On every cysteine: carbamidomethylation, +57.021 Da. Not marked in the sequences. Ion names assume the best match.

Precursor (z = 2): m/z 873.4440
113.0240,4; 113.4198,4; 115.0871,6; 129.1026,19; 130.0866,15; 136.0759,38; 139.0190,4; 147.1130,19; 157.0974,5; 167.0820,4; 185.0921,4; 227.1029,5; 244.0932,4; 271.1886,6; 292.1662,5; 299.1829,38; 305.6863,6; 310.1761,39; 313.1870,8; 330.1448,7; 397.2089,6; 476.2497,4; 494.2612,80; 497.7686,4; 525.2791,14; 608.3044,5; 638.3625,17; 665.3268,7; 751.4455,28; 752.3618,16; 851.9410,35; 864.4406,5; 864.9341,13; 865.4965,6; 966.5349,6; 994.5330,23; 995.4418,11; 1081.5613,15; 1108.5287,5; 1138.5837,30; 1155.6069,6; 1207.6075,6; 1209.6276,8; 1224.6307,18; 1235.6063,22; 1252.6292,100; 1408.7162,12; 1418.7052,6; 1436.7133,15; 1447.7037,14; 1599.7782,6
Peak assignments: {"y1+ +K": 147.1130, "y2+ +Y": 310.1761, "y3+ +S": 397.2089, "y4+ +P": 494.2612, "y5+ +N": 608.3044, "y6+ +G": 665.3268, "y7+ +S": 752.3618, "y9+ +NE": 995.4418, "y10+ +I": 1108.5287, "y13+ +PEI": 1447.7037, "b2+ +[Carbamyl]-VR": 299.1829, "b4+ +PE": 525.2791, "b5+ +I": 638.3625, "b6+ +I": 751.4455, "b7+ +N": 865.4965, "b8+ +E": 994.5330, "b8++": 497.7686, "b9+ +S": 1081.5613, "b10+ +G": 1138.5837, "b11+ +N": 1252.6292, "b13+ +PS": 1436.7133, "b14+ +Y": 1599.7782, "y1-H2O+": 129.1026, "y1-NH3+": 130.0866, "y2-H2O+": 292.1662, "y4-H2O+": 476.2497, "b11-NH3+": 1235.6063, "b13-H2O+": 1418.7052, "a1+": 115.0871, "a2+": 271.1886, "a8+": 966.5349, "a11+": 1224.6307, "a13+": 1408.7162, "prec-H2O++": 864.4406, "prec-NH3++": 864.9341, "internal PS-CO": 157.0974, "internal PS-H2O": 167.0820, "internal PS": 185.0921, "internal PE": 227.1029, "internal NE": 244.0932, "Y immonium": 136.0759}
Candidates, best first:
1. [Carbamyl]-VRPEIINESGNPSYK: medium
Measured neutral mass: 1744.873 Da

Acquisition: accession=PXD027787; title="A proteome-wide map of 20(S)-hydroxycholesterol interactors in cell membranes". Source species: Mus musculus. Recorded for this sample: strain: NIH3T3; material: cell lysate; extract: biotinylated 20(S)-hydroxycholesterol probe pulldown. The proteins underwent trypsin digestion. Ions fragmented via HCD.